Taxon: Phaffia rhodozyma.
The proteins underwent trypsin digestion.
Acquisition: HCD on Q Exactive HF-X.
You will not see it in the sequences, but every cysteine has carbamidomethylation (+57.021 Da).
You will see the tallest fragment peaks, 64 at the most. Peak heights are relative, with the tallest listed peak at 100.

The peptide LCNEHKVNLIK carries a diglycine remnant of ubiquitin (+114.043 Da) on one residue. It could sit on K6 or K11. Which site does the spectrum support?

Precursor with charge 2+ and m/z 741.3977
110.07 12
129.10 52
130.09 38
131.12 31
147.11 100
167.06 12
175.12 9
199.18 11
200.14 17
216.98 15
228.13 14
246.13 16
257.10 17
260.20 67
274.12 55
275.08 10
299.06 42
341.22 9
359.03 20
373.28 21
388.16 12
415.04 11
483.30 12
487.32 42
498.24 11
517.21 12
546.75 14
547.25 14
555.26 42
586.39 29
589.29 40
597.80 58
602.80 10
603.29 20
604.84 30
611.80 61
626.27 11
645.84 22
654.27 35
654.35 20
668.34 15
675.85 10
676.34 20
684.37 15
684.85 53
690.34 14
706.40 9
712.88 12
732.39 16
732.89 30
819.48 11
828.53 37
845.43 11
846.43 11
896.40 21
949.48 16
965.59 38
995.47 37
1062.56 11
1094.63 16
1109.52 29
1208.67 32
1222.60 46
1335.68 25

Answer: K6 (LCNEHK(gg)VNLIK). K6, not K11, is consistent with y1 at 147.11, y2 at 260.20 and b9^2+ at 611.80.

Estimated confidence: 99%
Annotated peaks: 147.11 (y1); 260.20 (y2); 373.28 (y3); 487.32 (y4); 586.39 (y5); 828.53 (y6); 965.59 (y7); 483.30 (y7^2+); 1094.63 (y8); 1208.67 (y9); 604.84 (y9^2+); 684.85 (y10^2+); 274.12 (b2); 388.16 (b3); 517.21 (b4); 654.27 (b5); 896.40 (b6); 995.47 (b7); 498.24 (b7^2+); 1109.52 (b8); 555.26 (b8^2+); 1222.60 (b9); 611.80 (b9^2+); 1335.68 (b10); 668.34 (b10^2+); 129.10 (y1-H2O); 130.09 (y1-NH3); 675.85 (y10-H2O^2+); 676.34 (y10-NH3^2+); 546.75 (b8-NH3^2+); 602.80 (b9-H2O^2+); 603.29 (b9-NH3^2+); 246.13 (a2); 626.27 (a5); 732.39 (prec-H2O^2+); 732.89 (prec-NH3^2+); 200.14 (int(NL-CO)); 228.13 (int(NL)); 275.08 (int(CN)); 341.22 (int(NLI)); 110.07 (immonium H); 547.25 (b8-NH3^2+ iso1)